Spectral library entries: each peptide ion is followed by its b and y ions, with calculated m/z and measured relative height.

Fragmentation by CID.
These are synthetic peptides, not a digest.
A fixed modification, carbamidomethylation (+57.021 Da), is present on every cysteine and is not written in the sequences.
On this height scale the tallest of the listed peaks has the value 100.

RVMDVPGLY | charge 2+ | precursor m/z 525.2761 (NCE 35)
182.081 22 = y1 | 256.177 1 = b2 | 295.165 2 = y2 |
349.686 1 = b6 2+ | 352.187 1 = y3 | 378.197 3 = b7 2+ |
387.217 1 = b3 | 434.739 86 = b8 2+ | 449.239 89 = y4 |
502.244 3 = b4 | 548.308 2 = y5 | 601.313 100 = b5 |
663.335 1 = y6 | 698.365 1 = b6 | 755.387 17 = b7 |
794.375 1 = y7 | 868.471 68 = b8

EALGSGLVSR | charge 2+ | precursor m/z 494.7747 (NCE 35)
175.119 7 = y1 | 201.087 17 = b2 | 262.151 94 = y2 |
266.166 1 = y5 2+ | 309.682 1 = y6 2+ | 314.171 11 = b3 |
338.193 2 = y7 2+ | 361.219 93 = y3 | 371.193 4 = b4 |
394.735 76 = y8 2+ | 430.253 3 = y9 2+ | 458.225 8 = b5 |
474.303 19 = y4 | 515.246 2 = b6 | 531.325 100 = y5 |
618.357 43 = y6 | 628.330 5 = b7 | 675.378 93 = y7 |
727.398 8 = b8 | 788.462 28 = y8 | 814.430 2 = b9 |
859.500 1 = y9

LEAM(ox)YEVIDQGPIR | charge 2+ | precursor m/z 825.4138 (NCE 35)
243.134 1 = b2 | 288.203 1 = y2 | 314.171 3 = b3 |
385.256 11 = y3 | 442.277 44 = y4 | 449.261 1 = y8 2+ |
461.206 7 = b4 | 513.783 1 = y9 2+ | 570.336 41 = y5 |
595.314 2 = y10 2+ | 624.270 11 = b5 | 668.832 7 = y11 2+ |
685.363 100 = y6 | 704.350 39 = y12 2+ | 753.312 18 = b6 |
768.872 3 = y13 2+ | 798.447 78 = y7 | 852.381 44 = b7 |
897.515 51 = y8 | 965.465 53 = b8 | 1026.558 40 = y9 |
1080.492 25 = b9 | 1189.621 39 = y10 | 1208.550 36 = b10 |
1265.572 13 = b11 | 1336.657 9 = y11 | 1362.625 1 = b12 |
1407.694 9 = y12 | 1475.709 12 = b13

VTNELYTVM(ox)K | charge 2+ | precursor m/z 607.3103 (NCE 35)
201.123 9 = b2 | 294.148 11 = y2 | 315.166 3 = b3 |
329.167 3 = y5 2+ | 393.217 10 = y3 | 444.209 20 = b4 |
450.231 1 = y7 2+ | 494.264 74 = y4 | 507.252 31 = y8 2+ |
557.293 49 = b5 | 557.776 49 = y9 2+ | 657.328 100 = y5 |
720.356 29 = b6 | 770.412 56 = y6 | 821.404 4 = b7 |
899.454 20 = y7 | 920.472 4 = b8 | 1013.497 58 = y8 |
1067.508 9 = b9 | 1114.545 5 = y9

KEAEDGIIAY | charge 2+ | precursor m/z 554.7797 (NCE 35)
182.081 40 = y1 | 253.118 50 = y2 | 258.145 1 = b2 |
287.129 1 = b5 2+ | 329.182 3 = b3 | 366.202 17 = y3 |
372.182 1 = b7 2+ | 428.724 17 = b8 2+ | 458.225 5 = b4 |
464.243 74 = b9 2+ | 479.286 1 = y4 | 536.308 8 = y5 |
573.251 5 = b5 | 630.273 1 = b6 | 651.335 2 = y6 |
743.357 40 = b7 | 780.377 2 = y7 | 851.415 1 = y8 |
856.441 100 = b8 | 927.478 96 = b9

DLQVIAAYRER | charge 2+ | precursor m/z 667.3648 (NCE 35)
229.118 3 = b2 | 304.162 2 = y2 | 347.685 1 = y5 2+ |
357.177 10 = b3 | 383.204 1 = y6 2+ | 439.746 3 = y7 2+ |
456.245 8 = b4 | 460.263 1 = y3 | 489.280 4 = y8 2+ |
515.788 1 = b9 2+ | 553.309 6 = y9 2+ | 569.329 2 = b5 |
580.309 1 = b10 2+ | 609.851 100 = y10 2+ | 623.326 3 = y4 |
640.366 1 = b6 | 694.363 4 = y5 | 711.404 1 = b7 |
765.400 9 = y6 | 874.467 1 = b8 | 878.484 6 = y7 |
977.553 3 = y8 | 1030.568 2 = b9 | 1105.611 1 = y9 |
1159.611 10 = b10 | 1218.695 1 = y10